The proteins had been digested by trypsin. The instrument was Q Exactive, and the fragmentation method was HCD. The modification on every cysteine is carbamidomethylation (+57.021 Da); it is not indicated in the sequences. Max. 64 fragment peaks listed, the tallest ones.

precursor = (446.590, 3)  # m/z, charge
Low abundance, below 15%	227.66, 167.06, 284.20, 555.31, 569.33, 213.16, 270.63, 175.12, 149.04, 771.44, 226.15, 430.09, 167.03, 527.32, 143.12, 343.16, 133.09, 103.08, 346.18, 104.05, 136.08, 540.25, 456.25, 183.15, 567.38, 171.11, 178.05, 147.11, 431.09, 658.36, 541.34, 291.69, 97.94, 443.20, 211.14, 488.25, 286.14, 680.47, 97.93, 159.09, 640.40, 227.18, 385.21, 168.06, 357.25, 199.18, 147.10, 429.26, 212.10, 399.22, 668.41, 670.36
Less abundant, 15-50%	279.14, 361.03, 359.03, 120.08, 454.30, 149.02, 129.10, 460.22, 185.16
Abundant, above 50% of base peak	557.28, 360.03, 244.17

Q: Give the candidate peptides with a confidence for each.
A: VLAVGDLLPNGNR, 0.99

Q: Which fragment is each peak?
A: 175.12 y1, 185.16 a2, 213.16 b2, 270.63 y5-NH3^2, 279.14 y5^2, 284.20 b3, 286.14 int. GDL, 343.16 int. AVGD, 346.18 y3, 385.21 int. VGDL, 399.22 int. GDLL, 443.20 y4-NH3, 460.22 y4, 527.32 a6, 540.25 y5-NH3, 555.31 b6, 557.28 y5, 670.36 y6

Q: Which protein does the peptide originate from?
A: Pyruvate carboxylase (NEMVEDRAFT_v1g178585, A7RIZ1), residues 1081 to 1093.

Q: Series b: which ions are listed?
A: b2, b3 and b6.

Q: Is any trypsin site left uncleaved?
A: Missed cleavages: none.

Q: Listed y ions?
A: y1, y3, y4, y5 and y6.